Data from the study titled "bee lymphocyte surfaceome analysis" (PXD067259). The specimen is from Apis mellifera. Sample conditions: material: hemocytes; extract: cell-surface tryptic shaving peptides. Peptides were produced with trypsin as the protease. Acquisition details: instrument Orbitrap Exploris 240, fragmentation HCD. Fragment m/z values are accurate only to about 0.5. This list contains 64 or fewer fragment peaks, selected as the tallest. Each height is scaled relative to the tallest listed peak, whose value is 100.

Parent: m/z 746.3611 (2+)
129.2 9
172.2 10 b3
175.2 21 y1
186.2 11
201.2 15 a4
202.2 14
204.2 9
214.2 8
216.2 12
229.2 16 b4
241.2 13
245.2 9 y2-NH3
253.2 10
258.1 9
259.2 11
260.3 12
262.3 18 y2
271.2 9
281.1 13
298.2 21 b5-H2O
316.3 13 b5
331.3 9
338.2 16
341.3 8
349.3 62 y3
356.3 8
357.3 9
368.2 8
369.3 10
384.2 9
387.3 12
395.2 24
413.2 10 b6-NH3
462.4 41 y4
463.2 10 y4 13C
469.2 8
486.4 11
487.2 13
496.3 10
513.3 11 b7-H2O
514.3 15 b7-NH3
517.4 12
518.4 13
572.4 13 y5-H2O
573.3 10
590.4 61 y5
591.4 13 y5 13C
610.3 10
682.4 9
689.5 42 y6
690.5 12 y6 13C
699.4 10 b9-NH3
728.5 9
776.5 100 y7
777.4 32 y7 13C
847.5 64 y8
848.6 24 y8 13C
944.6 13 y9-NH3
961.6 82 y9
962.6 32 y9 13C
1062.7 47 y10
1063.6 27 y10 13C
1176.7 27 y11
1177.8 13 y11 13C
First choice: GGGGSNTNASVQLSSR
Conf.: 99%
Explained intensity: 71%; Bonds covered: 13 of 15; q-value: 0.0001; Source protein: RNA-binding protein 26 (409915, A0A7M7LMJ1); Organism: Apis mellifera; Observed mass: 1490.708 Da